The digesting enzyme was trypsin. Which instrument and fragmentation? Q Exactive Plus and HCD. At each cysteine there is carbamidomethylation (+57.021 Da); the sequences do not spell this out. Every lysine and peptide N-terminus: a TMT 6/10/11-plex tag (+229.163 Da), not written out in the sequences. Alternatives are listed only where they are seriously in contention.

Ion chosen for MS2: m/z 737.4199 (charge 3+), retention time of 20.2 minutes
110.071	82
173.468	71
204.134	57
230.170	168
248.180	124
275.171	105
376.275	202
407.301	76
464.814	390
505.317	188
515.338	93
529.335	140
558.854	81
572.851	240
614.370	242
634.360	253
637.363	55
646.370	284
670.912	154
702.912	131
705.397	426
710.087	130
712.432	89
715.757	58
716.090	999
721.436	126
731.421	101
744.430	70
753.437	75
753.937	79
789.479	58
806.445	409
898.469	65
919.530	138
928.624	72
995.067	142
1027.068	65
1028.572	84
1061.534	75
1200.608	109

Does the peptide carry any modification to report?
Yes. Present: oxidation on M7.

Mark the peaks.
376.275 [y1 +K], 505.317 [y2 +E], 634.360 [y3 +E], 705.397 [y4 +A], 806.445 [y5 +T], 919.530 [y6 +L], 407.301 [b3^2 +KLI], 928.624 [b4 +D], 464.814 [b4^2], 529.335 [b5^2 +E], 572.851 [b6^2 +S], 646.370 [b7^2 +M(+15.99)], 702.912 [b8^2 +L], 753.437 [b9^2 +T], 637.363 [b7-H2O^2], 744.430 [b9-H2O^2], 716.090 [p-CH4SO^3], 731.421 [p-H2O^3], 230.170 [tag ion], 753.937 [b9^2 iso1]

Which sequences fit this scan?
KLIDESM(+15.99)LTAEEK
Assignment confidence: 99%

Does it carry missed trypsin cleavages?
Missed cleavage count: 1; located after K1.

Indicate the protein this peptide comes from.
Probable Xaa-Pro aminopeptidase P (CTHT_0022480, G0S4E0, Chaetomium thermophilum), residues 667 to 679.

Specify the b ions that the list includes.
b3, b4, b5, b6, b7, b8 and b9.

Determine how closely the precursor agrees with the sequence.
The theoretical value, m/z 737.4234, yields a relative error of -4.8 ppm.